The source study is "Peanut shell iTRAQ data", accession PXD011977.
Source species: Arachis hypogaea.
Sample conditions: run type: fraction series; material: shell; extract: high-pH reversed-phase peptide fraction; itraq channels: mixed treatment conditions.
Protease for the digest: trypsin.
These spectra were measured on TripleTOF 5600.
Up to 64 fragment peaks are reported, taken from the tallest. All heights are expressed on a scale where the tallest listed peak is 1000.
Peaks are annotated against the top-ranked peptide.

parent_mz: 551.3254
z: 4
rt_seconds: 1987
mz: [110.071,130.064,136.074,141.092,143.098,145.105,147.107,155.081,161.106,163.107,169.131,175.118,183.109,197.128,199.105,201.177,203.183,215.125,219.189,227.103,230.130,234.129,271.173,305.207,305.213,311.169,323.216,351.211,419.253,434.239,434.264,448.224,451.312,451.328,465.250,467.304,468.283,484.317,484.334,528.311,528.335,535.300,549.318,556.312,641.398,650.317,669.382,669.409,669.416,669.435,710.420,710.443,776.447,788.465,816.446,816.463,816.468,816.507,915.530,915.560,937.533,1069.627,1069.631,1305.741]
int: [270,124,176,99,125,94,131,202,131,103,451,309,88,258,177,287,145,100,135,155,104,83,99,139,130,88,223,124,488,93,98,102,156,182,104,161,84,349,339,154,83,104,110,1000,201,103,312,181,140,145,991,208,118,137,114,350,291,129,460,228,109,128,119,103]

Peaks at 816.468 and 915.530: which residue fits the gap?
Delta = 99.062; match: valine (V) (residue mass 99.068).

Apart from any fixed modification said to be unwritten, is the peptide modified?
Yes. Modification(s): an iTRAQ 8-plex tag on the N-terminus.

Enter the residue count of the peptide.
Peptide length = 17 residues.

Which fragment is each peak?
  175.118 y1 +R
  484.317 y4 +PVI
  710.420 y6 +PE
  937.533 y8 +NI
  419.253 b1 +(itraq8)-N
  556.312 b2 +H
  669.409 b3 +L
  816.468 b4 +F
  915.530 b5 +V
  1069.627 b7 +PG
  535.300 b7++
  271.173 y2-NH3
  467.304 y4-NH3
  528.311 a2
  641.398 a3
  788.465 a4
  155.081 internal-PG
  169.131 internal-VP-CO
  197.128 internal-VP
  199.105 internal-PE-CO
  227.103 internal-PE
  311.169 internal-PVN
  110.071 H immonium
  305.213 tag ion

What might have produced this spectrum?
(itraq8)-NHLFVPGPVNIPEPVIR [high, 99%]

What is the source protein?
Aminotransferase class V domain-containing protein (Ahy_A07g031456, A0A445C415), residues 83 to 99.

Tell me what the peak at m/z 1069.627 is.
At m/z 1069.627 the ion is b7, which denotes the first 7 residues (NHLFVPG), charge 1+.

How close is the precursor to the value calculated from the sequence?
Theoretical m/z = 551.3230, thus error = +4.4 ppm.

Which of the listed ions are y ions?
y1, y4, y6 and y8.